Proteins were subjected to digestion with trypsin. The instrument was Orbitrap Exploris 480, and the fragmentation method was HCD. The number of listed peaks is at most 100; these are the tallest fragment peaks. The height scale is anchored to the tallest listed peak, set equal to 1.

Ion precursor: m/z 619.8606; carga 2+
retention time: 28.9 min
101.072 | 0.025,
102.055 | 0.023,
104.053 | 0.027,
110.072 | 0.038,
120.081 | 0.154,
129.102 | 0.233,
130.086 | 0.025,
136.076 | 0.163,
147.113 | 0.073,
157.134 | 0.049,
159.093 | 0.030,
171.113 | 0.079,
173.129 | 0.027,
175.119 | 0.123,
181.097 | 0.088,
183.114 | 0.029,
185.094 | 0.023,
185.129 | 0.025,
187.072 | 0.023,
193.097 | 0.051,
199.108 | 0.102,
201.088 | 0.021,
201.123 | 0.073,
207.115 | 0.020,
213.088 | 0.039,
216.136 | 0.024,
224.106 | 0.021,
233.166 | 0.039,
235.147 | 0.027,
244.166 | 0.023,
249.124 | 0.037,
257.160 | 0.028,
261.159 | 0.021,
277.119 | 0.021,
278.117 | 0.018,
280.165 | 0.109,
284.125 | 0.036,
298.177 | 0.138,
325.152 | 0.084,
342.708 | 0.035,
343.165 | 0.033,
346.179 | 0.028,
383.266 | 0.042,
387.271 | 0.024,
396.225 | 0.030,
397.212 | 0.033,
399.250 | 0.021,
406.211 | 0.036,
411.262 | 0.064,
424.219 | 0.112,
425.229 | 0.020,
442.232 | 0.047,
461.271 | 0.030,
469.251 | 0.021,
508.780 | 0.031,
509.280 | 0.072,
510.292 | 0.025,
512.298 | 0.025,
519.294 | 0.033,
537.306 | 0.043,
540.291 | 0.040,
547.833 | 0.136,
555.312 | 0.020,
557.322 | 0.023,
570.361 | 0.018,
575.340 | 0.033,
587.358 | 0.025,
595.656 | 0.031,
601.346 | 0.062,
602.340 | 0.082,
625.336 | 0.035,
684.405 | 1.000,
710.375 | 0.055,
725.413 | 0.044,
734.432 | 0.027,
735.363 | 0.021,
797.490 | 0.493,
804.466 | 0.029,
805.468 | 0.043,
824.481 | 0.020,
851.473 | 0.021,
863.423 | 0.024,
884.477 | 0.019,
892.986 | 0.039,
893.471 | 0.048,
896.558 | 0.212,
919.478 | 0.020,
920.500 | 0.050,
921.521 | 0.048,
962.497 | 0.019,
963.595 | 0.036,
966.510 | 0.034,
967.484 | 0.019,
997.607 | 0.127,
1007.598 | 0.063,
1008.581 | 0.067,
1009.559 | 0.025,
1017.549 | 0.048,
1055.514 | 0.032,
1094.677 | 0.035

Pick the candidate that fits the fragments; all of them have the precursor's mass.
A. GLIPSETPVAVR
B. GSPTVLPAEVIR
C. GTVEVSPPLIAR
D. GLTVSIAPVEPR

Answer: B, GSPTVLPAEVIR. Match counts for b and y ions: 2 for A, 14 for B, 1 for C and 2 for D.

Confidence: 99%
Explained peaks:
102.055,E immonium
171.113,int(PT-CO)
173.129,int(TV-CO)
175.119,y_1
181.097,int(PT-H2O)
183.114,int(TV-H2O)
185.094,int(SP)
199.108,int(PT)
201.088,int(AE)
201.123,int(TV)
224.106,b_3-H2O
280.165,int(PTV-H2O)
298.177,int(PTV)
325.152,b_4-H2O
342.708,y_6++
343.165,b_4
387.271,y_3
397.212,int(PAEV)
399.250,y_7++
411.262,int(PTVL)
424.219,b_5-H2O
442.232,b_5
510.292,int(PAEVI)
537.306,b_6-H2O
547.833,y_10++
555.312,b_6
587.358,y_5
684.405,y_6
797.490,y_7
896.558,y_8
997.607,y_9
1094.677,y_10
Likely co-fragmented peptide: KQISIFMSPVNVHVTR, 3+, precursor 619.35. Ions: b_2 257.160, y_4 512.298, b_5 570.361, y_6 725.413, y_7 824.481